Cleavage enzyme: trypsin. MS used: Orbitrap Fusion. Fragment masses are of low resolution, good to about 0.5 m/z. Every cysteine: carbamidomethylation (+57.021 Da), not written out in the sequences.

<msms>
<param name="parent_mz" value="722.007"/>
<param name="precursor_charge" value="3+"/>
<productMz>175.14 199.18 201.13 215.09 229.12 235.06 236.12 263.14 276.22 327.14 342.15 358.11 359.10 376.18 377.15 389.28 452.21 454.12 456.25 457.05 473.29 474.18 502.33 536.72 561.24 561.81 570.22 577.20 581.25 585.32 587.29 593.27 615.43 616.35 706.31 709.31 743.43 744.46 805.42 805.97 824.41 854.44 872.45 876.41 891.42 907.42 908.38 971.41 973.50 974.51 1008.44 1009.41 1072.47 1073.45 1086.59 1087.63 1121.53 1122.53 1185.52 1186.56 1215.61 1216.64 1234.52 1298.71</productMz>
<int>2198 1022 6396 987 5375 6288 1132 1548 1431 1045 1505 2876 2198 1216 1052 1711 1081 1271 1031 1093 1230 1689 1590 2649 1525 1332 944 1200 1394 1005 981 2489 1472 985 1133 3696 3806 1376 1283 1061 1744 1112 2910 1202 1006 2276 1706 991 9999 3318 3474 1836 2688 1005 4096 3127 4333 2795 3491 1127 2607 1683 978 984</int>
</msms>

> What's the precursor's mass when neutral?
2162.999 Da, obtained as 3 × (m/z − 1.00728).

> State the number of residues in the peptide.
17 residues.

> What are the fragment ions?
y1 +R: 175.14
y3 +NY: 452.21
y4 +E: 581.25
y5 +K: 709.31
y6 +D: 824.41
y7 +M(+15.99): 971.41
y8 +T: 1072.47
y8²⁺: 536.72
y9 +L: 1185.52
y9²⁺: 593.27
y10 +I: 1298.71
y11²⁺ +L: 706.31
b2 +DF: 263.14
b4-NH3: 474.18
a2: 235.06
y8 iso1: 1073.45
y9 iso1: 1186.56

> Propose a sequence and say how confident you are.
DFNNFDLILTM(+15.99)DKENYR 99%